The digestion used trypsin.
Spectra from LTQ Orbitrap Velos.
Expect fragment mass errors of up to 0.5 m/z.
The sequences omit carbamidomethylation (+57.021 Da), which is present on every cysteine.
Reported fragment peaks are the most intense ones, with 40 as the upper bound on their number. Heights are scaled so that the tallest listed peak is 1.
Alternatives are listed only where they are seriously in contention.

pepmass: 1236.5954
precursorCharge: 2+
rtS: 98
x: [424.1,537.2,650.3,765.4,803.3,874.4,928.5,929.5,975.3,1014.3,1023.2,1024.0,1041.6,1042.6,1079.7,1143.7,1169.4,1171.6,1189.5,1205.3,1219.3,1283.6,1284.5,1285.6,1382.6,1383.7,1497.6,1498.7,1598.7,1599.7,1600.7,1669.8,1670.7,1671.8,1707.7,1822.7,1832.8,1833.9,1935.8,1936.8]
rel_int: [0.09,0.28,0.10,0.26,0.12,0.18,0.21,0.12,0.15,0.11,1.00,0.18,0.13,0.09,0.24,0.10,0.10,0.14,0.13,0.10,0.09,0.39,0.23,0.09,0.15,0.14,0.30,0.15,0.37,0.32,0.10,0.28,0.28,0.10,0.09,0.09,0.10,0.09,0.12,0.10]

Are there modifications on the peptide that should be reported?
No, nothing to report.

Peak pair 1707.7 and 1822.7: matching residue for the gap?
Measured gap 115.0 versus residue mass 115.0: a match to aspartate (D).

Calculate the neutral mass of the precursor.
2471.176 Da, obtained as 2 × (m/z − 1.00728).

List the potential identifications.
ADQLPDYATDVNQLYDILYNK
Estimated confidence: 99%

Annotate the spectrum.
{"1023.2": "y17++", "1283.6": "y10+", "1598.7": "y13+", "1599.7": "y13+ isotope", "1497.6": "y12+", "1669.8": "y14+", "1670.7": "y14+ isotope", "537.2": "y4+", "765.4": "y6+", "1079.7": "y18++", "1284.5": "y10+ isotope", "928.5": "y7+", "874.4": "b8+", "1382.6": "y11+", "975.3": "b9+", "1498.7": "y12+ isotope", "1383.7": "y11+ isotope", "1189.5": "b11+", "1041.6": "y8+", "803.3": "b7+", "929.5": "y7+ isotope", "1935.8": "b17+", "650.3": "y5+", "1936.8": "b17+ isotope", "1143.7": "y19++", "1832.8": "y15+", "424.1": "y3+", "1833.9": "y15+ isotope", "1042.6": "y8+ isotope", "1822.7": "b16+", "1707.7": "b15+"}

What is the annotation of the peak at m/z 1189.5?
The ion observed at m/z 1189.5 is b11+. It represents the first 11 residues (ADQLPDYATDV), charge 1+.